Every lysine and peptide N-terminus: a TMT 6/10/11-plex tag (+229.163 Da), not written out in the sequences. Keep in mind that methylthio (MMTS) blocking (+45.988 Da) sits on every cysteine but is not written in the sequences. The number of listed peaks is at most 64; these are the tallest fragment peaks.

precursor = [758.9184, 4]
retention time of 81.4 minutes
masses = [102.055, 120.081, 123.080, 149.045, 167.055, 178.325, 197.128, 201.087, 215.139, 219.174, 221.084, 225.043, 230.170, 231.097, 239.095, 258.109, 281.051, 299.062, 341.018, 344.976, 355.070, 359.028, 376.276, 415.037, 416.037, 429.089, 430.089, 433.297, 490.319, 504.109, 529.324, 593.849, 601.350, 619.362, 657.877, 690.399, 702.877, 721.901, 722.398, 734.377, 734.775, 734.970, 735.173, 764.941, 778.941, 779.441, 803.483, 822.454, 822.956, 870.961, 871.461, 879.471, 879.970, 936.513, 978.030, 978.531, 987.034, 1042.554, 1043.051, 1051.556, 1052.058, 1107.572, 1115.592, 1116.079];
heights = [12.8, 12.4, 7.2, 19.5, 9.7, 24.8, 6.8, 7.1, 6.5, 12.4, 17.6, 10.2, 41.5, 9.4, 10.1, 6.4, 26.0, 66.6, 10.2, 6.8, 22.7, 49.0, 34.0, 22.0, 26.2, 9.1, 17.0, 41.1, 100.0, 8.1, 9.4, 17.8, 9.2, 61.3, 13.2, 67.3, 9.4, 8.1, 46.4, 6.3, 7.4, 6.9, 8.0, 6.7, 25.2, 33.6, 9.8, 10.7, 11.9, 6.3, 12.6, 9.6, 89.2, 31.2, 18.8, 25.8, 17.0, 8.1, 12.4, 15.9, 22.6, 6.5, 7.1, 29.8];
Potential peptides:
- ENKNLQ(+0.98)QEISDLTEQIAEGGK (75%)
- ENKNLQQ(+0.98)EISDLTEQIAEGGK (10%)
- EN(+0.98)KNLQQEISDLTEQIAEGGK (10%)
- ENKN(+0.98)LQQEISDLTEQIAEGGK (5%)
Matched peaks, taking the likeliest candidate: E immonium 102.055, int(LT-H2O) 197.128, int(AE) 201.087, int(LT) 215.139, whole tag 230.170, int(TE) 231.097, int(Q(+0.98)Q) 258.109, y1 376.276, y2 433.297, y3 490.319, b5++ 529.324, b6++ 593.849, y4-H2O 601.350, y4 619.362, b7++ 657.877, y5 690.399, b8++ 722.398, b9++ 778.941, b9++ M+1 779.441, y6 803.483, b10++ 822.454, b10++ M+1 822.956, b11-H2O++ 870.961, b11-NH3++ 871.461, b11++ 879.970, b12++ 936.513, b13-H2O++ 978.030, b13-H2O++ M+1 978.531, b13++ 987.034, b14-NH3++ 1043.051, b14++ 1051.556, b14++ M+1 1052.058, b15++ 1115.592

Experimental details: The sample was obtained from Mus musculus. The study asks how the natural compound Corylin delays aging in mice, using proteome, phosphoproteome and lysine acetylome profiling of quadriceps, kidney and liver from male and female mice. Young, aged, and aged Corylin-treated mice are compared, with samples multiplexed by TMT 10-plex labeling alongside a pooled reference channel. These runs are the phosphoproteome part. Experimental condition: strain: C57BL/6J; material: quadriceps muscle; extract: TiO2 phosphopeptide enrichment (acetyl-lysine flow-through); sex: male; mixed groups: young, aged, aged + Corylin, pooled reference. Proteolytic enzyme: trypsin. Source instrument: Orbitrap Fusion Lumos.